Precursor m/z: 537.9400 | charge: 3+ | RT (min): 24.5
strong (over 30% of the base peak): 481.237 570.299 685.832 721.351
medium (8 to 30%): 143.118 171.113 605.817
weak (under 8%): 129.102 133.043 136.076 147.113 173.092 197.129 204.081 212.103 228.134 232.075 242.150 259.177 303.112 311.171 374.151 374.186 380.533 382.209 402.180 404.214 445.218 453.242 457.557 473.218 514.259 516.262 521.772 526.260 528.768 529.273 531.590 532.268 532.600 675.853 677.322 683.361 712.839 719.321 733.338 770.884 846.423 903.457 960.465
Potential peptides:
1. AVAC(+57.02)APHC(+57.02)FGPRLR [0.99]
Cleavages seen: 7 of 13
Peaks accounted for:
| m/z | ion |
|---|---|
| 133.043 | imm(C(cam)) |
| 143.118 | a2 |
| 171.113 | b2 |
| 204.081 | int AC(+57.02)-CO |
| 232.075 | int AC(+57.02) |
| 242.150 | b3 |
| 303.112 | int AC(+57.02)A |
| 374.186 | a4 |
| 402.180 | b4 |
| 453.242 | y7 2+ |
| 457.557 | y11 3+ |
| 473.218 | b5 |
| 481.237 | y12 3+ |
| 514.259 | y13 3+ |
| 521.772 | y8 2+ |
| 532.268 | parent-NH3 3+ |
| 532.600 | parent-NH3 3+ iso1 |
| 570.299 | y9 2+ |
| 605.817 | y10 2+ |
| 677.322 | y11-NH3 2+ |
| 685.832 | y11 2+ |
| 712.839 | y12-NH3 2+ |
| 721.351 | y12 2+ |
| 770.884 | y13 2+ |

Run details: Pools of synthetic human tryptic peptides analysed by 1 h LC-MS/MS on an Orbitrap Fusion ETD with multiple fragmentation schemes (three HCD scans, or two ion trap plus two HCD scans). Conditions of this sample: run type: standard. How were the ions fragmented? By HCD. Material: synthetic peptides.